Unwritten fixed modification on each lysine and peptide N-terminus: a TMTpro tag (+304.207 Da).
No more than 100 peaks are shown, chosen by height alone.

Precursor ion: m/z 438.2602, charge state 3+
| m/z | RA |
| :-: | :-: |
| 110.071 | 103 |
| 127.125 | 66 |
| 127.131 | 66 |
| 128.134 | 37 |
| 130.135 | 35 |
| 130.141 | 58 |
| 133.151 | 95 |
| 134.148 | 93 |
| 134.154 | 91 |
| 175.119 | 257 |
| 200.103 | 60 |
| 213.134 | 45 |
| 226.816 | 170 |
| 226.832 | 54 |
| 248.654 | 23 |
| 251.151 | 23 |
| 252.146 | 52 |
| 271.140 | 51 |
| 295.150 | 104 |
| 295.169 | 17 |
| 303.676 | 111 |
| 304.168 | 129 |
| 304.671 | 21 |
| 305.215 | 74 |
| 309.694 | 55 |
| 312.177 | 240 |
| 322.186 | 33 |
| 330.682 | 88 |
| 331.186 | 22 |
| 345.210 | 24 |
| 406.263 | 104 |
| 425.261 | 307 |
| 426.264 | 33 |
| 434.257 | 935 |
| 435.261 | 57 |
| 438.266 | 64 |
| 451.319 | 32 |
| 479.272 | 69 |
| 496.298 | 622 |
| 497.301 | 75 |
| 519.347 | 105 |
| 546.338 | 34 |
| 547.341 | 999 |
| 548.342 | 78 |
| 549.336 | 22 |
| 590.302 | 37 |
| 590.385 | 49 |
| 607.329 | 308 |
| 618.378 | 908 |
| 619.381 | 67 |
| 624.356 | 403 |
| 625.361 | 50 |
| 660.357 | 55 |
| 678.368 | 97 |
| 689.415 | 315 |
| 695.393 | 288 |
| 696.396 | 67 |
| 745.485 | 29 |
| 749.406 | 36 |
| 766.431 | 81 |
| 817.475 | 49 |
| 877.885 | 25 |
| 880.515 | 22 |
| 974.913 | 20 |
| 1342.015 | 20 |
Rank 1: ELAAQAIHR
Confidence: 99%
Lower-ranked matches: none found
Mods: only the fixed ones | Theoretical neutral mass: 1311.7584 Da | Precursor neutral mass: 1311.759 Da | Residues whose order the peaks leave open: none
Annotation: 175.119: y1, 312.177: y2, 425.261: y3, 213.134: y3^2+, 496.298: y4, 248.654: y4^2+, 624.356: y5, 695.393: y6, 766.431: y7, 434.257: b1, 547.341: b2, 618.378: b3, 689.415: b4, 817.475: b5, 295.150: y2-17, 479.272: y4-17, 607.329: y5-17, 304.168: y5-17^2+, 678.368: y6-17, 749.406: y7-17, 406.263: a1, 519.347: a2, 590.385: a3, 200.103: AQ internal, 251.151: IH internal, 271.140: AAQ internal, 322.186: AIH internal, 110.071: H immonium, 305.215: cleaved tag, 127.125: reporter ion, 127.131: reporter ion, 128.134: reporter ion, 130.135: reporter ion, 130.141: reporter ion, 133.151: reporter ion, 134.148: reporter ion, 134.154: reporter ion, 304.671: y5-17^2+ isotope, 426.264: y3 isotope, 435.261: b1 isotope, 497.301: y4 isotope, 548.342: b2 isotope, 619.381: b3 isotope, 625.361: y5 isotope, 696.396: y6 isotope

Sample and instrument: The proteins were cleaved with trypsin. Instrument: Orbitrap Fusion Lumos.